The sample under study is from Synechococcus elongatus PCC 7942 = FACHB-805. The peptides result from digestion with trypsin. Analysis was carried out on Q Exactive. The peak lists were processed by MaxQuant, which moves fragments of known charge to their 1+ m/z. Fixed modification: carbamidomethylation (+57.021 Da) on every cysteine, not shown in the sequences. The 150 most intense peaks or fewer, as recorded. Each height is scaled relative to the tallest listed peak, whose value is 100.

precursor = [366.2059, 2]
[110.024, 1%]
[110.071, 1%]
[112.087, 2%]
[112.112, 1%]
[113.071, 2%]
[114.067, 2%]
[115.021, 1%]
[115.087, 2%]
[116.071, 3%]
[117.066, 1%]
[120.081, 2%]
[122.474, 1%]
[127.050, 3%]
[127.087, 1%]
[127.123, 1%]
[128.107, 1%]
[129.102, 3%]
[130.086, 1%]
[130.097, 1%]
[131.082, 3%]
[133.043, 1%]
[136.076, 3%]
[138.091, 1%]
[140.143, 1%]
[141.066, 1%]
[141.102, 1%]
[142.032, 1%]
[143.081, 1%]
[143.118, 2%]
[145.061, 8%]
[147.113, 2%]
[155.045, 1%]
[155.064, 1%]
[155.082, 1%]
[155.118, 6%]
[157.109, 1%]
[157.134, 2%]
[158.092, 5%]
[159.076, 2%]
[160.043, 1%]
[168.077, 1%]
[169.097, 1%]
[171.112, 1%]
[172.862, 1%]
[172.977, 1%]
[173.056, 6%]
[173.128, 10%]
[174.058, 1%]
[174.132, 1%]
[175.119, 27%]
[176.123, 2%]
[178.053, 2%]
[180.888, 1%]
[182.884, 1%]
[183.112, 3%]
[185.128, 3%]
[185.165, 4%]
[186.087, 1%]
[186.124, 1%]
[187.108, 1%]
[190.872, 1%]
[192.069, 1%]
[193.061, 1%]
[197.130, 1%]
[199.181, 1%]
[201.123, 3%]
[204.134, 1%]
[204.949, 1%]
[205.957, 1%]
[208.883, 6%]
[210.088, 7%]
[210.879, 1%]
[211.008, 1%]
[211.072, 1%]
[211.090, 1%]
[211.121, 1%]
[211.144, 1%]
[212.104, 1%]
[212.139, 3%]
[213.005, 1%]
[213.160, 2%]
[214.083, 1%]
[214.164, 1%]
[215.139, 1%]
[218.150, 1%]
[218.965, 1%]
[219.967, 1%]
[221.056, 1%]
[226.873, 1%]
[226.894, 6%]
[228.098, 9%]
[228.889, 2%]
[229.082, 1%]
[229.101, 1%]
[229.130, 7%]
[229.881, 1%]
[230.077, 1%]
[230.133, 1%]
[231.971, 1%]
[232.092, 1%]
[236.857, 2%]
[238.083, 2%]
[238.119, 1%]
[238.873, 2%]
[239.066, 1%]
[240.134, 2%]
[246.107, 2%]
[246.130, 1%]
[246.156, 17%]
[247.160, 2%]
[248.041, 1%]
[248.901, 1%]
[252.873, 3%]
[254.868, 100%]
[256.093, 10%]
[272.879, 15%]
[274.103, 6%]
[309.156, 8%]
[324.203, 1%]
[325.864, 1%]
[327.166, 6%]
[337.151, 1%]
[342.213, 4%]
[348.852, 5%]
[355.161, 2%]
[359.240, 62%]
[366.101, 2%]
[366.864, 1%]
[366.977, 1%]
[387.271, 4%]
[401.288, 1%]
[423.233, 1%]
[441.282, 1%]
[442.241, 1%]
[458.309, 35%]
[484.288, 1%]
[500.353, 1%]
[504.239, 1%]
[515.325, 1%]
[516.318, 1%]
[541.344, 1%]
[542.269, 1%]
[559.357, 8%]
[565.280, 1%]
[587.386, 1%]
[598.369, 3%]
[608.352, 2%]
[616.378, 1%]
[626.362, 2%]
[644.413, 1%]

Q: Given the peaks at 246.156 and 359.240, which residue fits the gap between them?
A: The interval measures 113.084 and matches leucine or isoleucine (L/I), residue mass 113.084.

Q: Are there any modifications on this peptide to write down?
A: None.

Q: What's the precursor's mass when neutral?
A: With 1.00728 as the proton mass, (m/z − 1.00728) × 2 = 730.397 Da.

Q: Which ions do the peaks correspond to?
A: [(175.119, "y1 +R"), (246.156, "y2 +A"), (359.240, "y3 +L"), (458.309, "y4 +V"), (559.357, "y5 +T"), (616.378, "y6 +G"), (173.056, "b2 +DG"), (274.103, "b3 +T"), (157.109, "y1-H2O"), (158.092, "y1-NH3"), (229.130, "y2-NH3"), (342.213, "y3-NH3"), (441.282, "y4-NH3"), (541.344, "y5-H2O"), (598.369, "y6-H2O"), (155.045, "b2-H2O"), (256.093, "b3-H2O"), (355.161, "b4-H2O"), (145.061, "a2"), (246.107, "a3"), (131.082, "internal GT-CO"), (141.066, "internal GT-H2O"), (157.134, "internal LA-CO"), (159.076, "internal GT"), (173.128, "internal TV-CO"), (183.112, "internal TV-H2O"), (185.128, "internal LA"), (185.165, "internal VL-CO"), (201.123, "internal TV"), (213.160, "internal VL"), (112.087, "imm. R-NH3"), (174.058, "b2 M+1"), (174.132, "internal TV-CO M+1"), (176.123, "y1 M+1"), (214.164, "internal VL M+1"), (230.133, "y2-NH3 M+1"), (247.160, "y2 M+1")]

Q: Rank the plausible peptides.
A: DGTVLAR
Reliability: 99%

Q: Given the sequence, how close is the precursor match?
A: The expected m/z is 366.2060, making the error -0.1 ppm.

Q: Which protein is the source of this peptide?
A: Glutathione peroxidase (SEF0013, Q79PF2), residues 139 to 145.

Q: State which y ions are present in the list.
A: y1, y2, y3, y4, y5 and y6.